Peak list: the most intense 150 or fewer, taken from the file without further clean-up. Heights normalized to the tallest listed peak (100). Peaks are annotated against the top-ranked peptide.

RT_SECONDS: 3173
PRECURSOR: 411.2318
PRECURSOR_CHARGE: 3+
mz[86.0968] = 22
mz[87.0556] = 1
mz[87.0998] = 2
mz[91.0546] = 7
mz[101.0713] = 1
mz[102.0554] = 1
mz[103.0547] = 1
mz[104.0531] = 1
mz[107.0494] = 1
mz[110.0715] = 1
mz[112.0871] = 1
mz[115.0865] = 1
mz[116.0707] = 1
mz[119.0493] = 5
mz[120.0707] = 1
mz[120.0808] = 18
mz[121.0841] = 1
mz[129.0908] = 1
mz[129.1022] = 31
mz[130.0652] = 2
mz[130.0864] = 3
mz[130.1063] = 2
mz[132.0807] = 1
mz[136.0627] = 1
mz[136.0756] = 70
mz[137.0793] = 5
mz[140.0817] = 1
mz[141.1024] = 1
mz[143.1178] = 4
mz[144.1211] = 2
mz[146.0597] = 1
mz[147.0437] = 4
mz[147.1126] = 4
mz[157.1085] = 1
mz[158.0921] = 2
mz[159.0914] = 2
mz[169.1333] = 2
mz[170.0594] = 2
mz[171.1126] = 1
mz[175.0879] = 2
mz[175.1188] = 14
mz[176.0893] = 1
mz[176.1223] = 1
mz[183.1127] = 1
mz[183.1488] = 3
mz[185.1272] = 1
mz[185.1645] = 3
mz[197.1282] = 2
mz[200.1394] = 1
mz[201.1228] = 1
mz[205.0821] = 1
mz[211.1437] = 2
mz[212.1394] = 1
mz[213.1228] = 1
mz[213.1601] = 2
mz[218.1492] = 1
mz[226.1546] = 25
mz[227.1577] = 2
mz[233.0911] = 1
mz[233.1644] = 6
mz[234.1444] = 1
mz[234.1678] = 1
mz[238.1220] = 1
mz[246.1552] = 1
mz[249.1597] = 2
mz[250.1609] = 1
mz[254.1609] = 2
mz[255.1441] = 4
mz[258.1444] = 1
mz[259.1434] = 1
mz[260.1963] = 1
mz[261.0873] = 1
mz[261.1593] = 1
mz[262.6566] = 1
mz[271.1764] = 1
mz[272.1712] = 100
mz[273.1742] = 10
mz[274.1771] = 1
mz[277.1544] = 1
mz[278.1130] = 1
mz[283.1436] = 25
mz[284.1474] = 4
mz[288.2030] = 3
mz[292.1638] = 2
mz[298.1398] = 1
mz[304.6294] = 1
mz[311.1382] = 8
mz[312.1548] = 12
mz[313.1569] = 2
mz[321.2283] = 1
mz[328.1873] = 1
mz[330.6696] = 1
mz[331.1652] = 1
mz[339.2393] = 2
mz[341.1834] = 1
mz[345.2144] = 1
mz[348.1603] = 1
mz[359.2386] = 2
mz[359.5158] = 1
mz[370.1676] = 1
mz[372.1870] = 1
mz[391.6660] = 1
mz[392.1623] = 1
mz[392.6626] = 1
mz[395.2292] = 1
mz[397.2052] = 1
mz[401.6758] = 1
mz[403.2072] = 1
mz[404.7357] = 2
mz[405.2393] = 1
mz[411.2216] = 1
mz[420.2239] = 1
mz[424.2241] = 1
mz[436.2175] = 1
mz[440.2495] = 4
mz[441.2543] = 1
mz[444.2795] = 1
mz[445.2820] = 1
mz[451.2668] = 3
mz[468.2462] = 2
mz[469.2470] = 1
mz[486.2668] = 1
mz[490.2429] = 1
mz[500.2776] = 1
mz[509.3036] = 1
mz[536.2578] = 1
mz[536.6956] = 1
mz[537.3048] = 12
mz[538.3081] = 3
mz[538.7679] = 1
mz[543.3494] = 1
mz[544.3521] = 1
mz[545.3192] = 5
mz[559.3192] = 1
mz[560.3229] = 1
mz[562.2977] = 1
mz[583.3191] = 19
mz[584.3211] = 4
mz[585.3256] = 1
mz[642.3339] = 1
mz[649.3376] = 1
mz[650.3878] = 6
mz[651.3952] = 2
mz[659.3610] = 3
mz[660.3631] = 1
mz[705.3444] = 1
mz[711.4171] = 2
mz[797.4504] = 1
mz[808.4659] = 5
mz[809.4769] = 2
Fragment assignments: 175.1188 y1 +R, 272.1712 y2 +P, 486.2668 y4 +VD, 583.3191 y5 +P, 292.1638 y5(2+), 711.4171 y6 +K, 808.4659 y7 +P, 404.7357 y7(2+), 311.1382 b2 +YF, 424.2241 b3 +I, 157.1085 y1-18, 158.0921 y1-17, 254.1609 y2-18, 255.1441 y2-17, 370.1676 y3-17, 283.1436 a2, 169.1333 int. PV-28, 183.1488 int. IP-28, 197.1282 int. PV, 211.1437 int. IP, 226.1546 int. PK, 233.1644 int. FI-28, 261.1593 int. FI, 312.1548 int. PVD, 339.2393 int. IPK, 440.2495 int. KPVD, 537.3048 int. PKPVD, 86.0968 immonium L/I, 112.0871 immonium R-17, 120.0808 immonium F, 136.0756 immonium Y, 87.0998 immonium L/I 13C, 121.0841 immonium F 13C, 137.0793 immonium Y 13C, 176.1223 y1 13C, 227.1577 int. PK 13C, 234.1678 int. FI-28 13C, 273.1742 y2 13C, 274.1771 y2 13C2, 284.1474 a2 13C, 313.1569 int. PVD 13C, 405.2393 y7(2+) 13C, 441.2543 int. KPVD 13C, 538.3081 int. PKPVD 13C, 584.3211 y5 13C, 585.3256 y5 13C2
Ranked matches: {"YFIPKPVDPR": "99%"}
Mods: none; Elemental formula: C60H90N14O14; Monoisotopic mass: 1230.6761 Da; Backbone bonds with an ion: 7 of 9; Source protein: NADP-dependent malic enzyme (maeB, D8DYJ5); Residues whose order the peaks leave open: Y1-F2, V7-D8

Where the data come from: Organism(s): Segatella baroniae B14. Sample conditions: strain: B14; material: cells; medium: M2-B. Digestion: trypsin. MS2 spectra: HCD, acquired on Q Exactive HF.